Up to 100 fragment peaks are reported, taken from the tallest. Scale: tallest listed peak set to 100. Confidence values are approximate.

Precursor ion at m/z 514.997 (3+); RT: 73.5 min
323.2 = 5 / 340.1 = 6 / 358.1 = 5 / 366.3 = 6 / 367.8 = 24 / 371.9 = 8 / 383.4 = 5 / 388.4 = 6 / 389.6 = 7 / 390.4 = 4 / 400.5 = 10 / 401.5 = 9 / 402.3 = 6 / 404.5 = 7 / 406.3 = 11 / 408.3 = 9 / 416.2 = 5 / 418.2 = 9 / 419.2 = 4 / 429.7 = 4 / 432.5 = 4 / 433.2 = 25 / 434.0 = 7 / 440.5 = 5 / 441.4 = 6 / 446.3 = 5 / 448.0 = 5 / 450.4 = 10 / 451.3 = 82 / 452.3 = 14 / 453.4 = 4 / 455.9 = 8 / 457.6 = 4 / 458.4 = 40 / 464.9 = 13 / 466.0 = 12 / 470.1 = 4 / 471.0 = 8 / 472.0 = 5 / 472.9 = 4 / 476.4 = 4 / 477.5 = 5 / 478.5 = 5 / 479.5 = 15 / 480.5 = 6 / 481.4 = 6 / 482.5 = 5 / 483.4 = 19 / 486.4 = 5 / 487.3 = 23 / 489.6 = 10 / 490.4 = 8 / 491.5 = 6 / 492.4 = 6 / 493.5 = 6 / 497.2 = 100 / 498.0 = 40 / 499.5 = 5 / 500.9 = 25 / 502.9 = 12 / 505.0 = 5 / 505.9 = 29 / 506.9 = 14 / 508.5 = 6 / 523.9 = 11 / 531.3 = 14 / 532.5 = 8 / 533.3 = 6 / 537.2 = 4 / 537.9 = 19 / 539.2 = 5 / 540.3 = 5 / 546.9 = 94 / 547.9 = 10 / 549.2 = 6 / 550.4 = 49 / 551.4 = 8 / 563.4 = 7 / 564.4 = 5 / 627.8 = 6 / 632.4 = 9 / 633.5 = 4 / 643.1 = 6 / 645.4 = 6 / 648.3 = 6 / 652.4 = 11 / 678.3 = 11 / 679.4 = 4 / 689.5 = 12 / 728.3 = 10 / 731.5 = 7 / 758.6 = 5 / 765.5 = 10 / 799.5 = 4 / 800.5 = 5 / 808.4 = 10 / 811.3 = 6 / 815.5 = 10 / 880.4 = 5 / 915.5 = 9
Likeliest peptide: [TMTpro]-ILM[Oxidation]TLTVK[TMTpro] (0.95)
Chemical formula: C58[13C]14H129N11[15N]4O18S
Theoretical neutral mass: 1541.9712 Da
Share of listed intensity explained: 36%
Bond coverage: 5 of 7
Precursor neutral mass: 1541.969 Da
Residues the ladder does not order: T4-T6
Peaks accounted for: 418.2 -> b1 | 433.2 -> y5²⁺ or y1-H2O | 451.3 -> y1 | 452.3 -> y1 iso1 | 497.2 -> b6²⁺ | 531.3 -> b2 | 537.9 -> b7-H2O²⁺ | 546.9 -> b7²⁺ | 550.4 -> y2 | 551.4 -> y2 iso1 | 678.3 -> b3 | 679.4 -> b3 iso1

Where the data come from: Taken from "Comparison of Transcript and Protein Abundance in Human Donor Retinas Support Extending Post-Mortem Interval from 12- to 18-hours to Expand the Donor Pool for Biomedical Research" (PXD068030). This one is from Homo sapiens. Conditions of this sample: material: retina (macular punch inferior to fovea); mixed in multiplex: post-mortem interval 12 h and 18 h, 7 donors; fraction: high pH fraction 31% acetonitrile. Proteins were proteolysed with trypsin. Note that the data were acquired on Orbitrap Eclipse with CID fragmentation. Fragment tolerance: 0.5 m/z.